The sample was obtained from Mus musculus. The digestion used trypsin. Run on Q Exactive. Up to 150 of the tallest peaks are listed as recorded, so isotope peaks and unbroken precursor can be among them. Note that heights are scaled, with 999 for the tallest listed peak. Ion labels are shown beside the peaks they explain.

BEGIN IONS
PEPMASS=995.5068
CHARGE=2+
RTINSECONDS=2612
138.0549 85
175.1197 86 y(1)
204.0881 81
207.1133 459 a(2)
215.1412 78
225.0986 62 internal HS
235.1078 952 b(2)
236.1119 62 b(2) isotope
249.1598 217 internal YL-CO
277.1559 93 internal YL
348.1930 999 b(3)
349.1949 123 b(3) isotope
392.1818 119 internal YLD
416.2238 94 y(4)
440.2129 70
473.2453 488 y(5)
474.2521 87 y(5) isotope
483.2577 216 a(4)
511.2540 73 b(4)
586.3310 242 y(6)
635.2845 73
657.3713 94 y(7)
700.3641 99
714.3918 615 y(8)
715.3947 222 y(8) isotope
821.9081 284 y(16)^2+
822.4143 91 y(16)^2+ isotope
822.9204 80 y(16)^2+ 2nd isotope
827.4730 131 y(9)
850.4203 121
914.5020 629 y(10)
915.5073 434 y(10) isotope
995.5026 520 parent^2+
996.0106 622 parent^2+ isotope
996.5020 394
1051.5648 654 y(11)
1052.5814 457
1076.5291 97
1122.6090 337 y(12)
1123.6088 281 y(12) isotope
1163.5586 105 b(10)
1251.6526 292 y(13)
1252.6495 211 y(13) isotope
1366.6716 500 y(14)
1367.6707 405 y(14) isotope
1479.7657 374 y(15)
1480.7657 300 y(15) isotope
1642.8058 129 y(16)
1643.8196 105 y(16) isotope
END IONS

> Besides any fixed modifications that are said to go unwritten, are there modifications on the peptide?
Negative.

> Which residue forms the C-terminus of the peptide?
R, arginine.

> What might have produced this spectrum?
{"AYLYLDEAHSIGALGPSGR": "confident"}

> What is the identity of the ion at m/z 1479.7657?
m/z: 1479.7657 | Ion: y(15) | Description: the last 15 residues (LDEAHSIGALGPSGR), charge 1+

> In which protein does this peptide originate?
Serine palmitoyltransferase 2 (Sptlc2, P97363), residues 337 to 355; it is shared, with other genes numbering 1.